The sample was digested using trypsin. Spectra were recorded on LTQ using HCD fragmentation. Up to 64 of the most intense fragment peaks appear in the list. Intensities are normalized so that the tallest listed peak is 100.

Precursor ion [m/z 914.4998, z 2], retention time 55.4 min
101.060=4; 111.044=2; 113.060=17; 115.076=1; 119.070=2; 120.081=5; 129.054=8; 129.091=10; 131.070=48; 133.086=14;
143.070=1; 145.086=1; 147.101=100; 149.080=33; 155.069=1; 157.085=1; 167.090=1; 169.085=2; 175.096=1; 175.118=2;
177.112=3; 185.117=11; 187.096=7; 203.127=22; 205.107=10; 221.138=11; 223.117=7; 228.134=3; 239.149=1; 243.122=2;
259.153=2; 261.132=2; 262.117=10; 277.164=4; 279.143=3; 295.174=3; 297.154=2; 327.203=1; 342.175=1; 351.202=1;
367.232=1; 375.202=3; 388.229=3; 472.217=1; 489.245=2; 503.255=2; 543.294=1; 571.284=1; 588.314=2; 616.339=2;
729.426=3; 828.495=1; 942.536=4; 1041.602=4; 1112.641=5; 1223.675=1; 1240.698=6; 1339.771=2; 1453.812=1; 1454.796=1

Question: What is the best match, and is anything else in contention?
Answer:
* FNLNVQAVNVLLDNVR 0.90

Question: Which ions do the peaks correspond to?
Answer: 175.12 -> y1 | 388.23 -> y3 | 503.26 -> y4 | 616.34 -> y5 | 729.43 -> y6 | 828.50 -> y7 | 942.54 -> y8 | 1041.60 -> y9 | 1112.64 -> y10 | 1240.70 -> y11 | 1339.77 -> y12 | 1453.81 -> y13 | 262.12 -> b2 | 375.20 -> b3 | 489.25 -> b4 | 588.31 -> b5 | 1223.68 -> y11-NH3 | 472.22 -> b4-NH3 | 571.28 -> b5-NH3 | 120.08 -> Imm-F

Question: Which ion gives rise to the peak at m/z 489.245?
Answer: Peak m/z 489.245 -> b4: the first 4 residues (FNLN), charge 1+.

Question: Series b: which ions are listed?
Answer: b2, b3, b4 and b5.

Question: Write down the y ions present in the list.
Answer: y1, y3, y4, y5, y6, y7, y8, y9, y10, y11, y12 and y13.